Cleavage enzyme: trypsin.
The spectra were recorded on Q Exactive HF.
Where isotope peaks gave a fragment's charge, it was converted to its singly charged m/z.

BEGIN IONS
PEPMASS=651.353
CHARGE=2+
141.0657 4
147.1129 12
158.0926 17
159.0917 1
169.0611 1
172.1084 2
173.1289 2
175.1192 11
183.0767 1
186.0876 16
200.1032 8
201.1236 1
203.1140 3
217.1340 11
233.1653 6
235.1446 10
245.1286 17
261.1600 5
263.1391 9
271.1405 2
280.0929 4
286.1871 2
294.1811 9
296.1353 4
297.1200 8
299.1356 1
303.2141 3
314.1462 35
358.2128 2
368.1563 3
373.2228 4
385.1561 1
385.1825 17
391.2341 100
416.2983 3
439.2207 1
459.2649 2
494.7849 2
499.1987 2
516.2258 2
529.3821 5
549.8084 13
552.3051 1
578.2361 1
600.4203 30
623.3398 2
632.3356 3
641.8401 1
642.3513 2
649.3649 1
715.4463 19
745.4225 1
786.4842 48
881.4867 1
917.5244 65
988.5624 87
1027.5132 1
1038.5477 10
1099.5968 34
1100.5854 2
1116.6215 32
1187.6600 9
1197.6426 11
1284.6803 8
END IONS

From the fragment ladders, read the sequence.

Precursor m/z 651.353, charge 2+, neutral mass 1300.691 Da.

y series, reading in from the C-terminus, initial value water plus a proton (19.018):
y1 175.1192: +156.1014 = R
y2 303.2141: +128.0949 = K
y3 416.2983: +113.0842 = L/I
y4 529.3821: +113.0838 = L/I
y5 600.4203: +71.0382 = A
y6 715.4463: +115.0260 = D
y7 786.4842: +71.0379 = A
y8 917.5244: +131.0402 = M
y9 988.5624: +71.0380 = A
y10 1116.6215: +128.0591 = Q
y11 1187.6600: +71.0385 = A
Delta mass, final y ion to intact peptide (MH+): 114.04 = N

b ions in order from the N-terminus, measured from a proton (1.007):
b2 186.0876: +185.0803 = a gap that could be A + N, or G + Q
b3 314.1462: +128.0586 = Q
b4 385.1825: +71.0363 = A
b5 516.2258: +131.0433 = M

The matched sequence, NAQAMADALLKR, has a theoretical mass of 1300.692 Da. The ladders do not distinguish L from I.

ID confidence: 0.99
Peak labels:
| m/z | ion |
|---|---|
| 988.5624 | y9 |
| 917.5244 | y8 |
| 786.4842 | y7 |
| 314.1462 | b3 |
| 1099.5968 | y10-NH3 |
| 1116.6215 | y10 |
| 600.4203 | y5 |
| 715.4463 | y6 |
| 385.1825 | b4 |
| 158.0926 | a2 |
| 186.0876 | b2 |
| 549.8084 | y10-H2O++ |
| 175.1192 | y1 |
| 1187.6600 | y11 |
| 297.1200 | b3-NH3 |
| 200.1032 | int. AQ |
| 529.3821 | y4 |
| 296.1353 | b3-H2O |
| 303.2141 | y2 |
| 368.1563 | b4-NH3 |
| 416.2983 | y3 |
| 499.1987 | b5-NH3 |
| 642.3513 | precursor-H2O++ |
| 459.2649 | y8++ |
| 494.7849 | y9++ |
| 271.1405 | int. AQA |
| 516.2258 | b5 |
| 172.1084 | int. AQ-CO |
| 286.1871 | y2-NH3 |
| 169.0611 | b2-NH3 |